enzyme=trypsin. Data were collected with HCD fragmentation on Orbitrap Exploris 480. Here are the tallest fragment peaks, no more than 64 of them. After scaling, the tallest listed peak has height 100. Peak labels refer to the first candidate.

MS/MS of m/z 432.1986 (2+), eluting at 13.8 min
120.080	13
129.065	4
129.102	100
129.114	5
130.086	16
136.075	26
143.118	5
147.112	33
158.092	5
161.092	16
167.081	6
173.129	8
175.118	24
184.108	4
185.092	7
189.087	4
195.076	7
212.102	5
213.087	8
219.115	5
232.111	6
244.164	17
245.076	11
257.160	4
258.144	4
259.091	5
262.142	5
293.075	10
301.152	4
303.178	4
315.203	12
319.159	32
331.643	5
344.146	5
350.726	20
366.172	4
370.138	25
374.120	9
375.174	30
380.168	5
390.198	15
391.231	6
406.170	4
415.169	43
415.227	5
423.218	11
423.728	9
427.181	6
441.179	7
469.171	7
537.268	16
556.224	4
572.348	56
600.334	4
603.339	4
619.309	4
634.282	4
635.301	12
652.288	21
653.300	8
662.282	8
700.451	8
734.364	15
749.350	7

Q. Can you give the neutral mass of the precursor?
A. 862.383 Da, the result of (m/z minus 1.00728) times 2.

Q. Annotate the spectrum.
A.
147.112 y(1)
262.142 y(2)
319.159 y(3)
390.198 y(4)
537.268 y(5)
652.288 y(6)
749.350 y(7)
375.174 y(7) 2+
212.102 b(2)
129.102 y(1)-H2O
130.086 y(1)-NH3
301.152 y(3)-H2O
634.282 y(6)-H2O
366.172 y(7)-H2O 2+
195.076 b(2)-NH3
184.108 a(2)
120.080 immonium F

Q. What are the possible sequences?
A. NPDFAGDK
Estimated confidence: almost certain, 99%
Also possible: none close

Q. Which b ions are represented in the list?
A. b2.

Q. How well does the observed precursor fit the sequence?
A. Theory gives m/z 432.1983; the error is then +0.6 ppm.

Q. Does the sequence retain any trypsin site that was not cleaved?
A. No site was missed.

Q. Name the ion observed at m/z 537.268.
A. For m/z 537.268, the assignment is y(5): the last 5 residues (FAGDK), charge 1+.